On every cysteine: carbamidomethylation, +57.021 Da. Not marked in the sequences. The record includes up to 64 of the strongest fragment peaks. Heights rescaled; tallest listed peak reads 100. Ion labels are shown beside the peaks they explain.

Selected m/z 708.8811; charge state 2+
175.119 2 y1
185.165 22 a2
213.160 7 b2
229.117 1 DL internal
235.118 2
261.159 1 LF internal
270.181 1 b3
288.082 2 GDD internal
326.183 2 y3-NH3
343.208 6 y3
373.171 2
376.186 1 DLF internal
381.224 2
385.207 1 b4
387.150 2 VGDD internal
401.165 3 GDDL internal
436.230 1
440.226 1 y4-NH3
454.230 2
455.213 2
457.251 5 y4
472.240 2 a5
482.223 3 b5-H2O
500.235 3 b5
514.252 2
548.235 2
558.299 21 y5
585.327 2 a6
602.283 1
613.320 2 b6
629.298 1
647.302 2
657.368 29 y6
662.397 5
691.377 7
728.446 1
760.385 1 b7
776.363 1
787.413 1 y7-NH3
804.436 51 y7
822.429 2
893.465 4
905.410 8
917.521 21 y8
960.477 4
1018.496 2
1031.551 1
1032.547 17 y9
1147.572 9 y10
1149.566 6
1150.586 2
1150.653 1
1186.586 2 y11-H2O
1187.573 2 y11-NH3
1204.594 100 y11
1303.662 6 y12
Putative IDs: {"LVGDDLFVTNPAR": "firm, 99%"}
Theoretical neutral mass: 1415.7409 Da
Explained intensity: 84%
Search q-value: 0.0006
From protein: Enolase (eno, A0A2X0U5Q7)
Location: 328-340
Taxon: Schaalia odontolytica
Measured neutral mass: 1415.748 Da

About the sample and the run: The sample was obtained from Schaalia odontolytica. Sample details: material: cell wall; medium: brain heart infusion (BHI) broth; time: 24 h growth; extract: mutanolysin-released cell wall proteins. Digestion was done with trypsin. Instrument of acquisition: Orbitrap Fusion.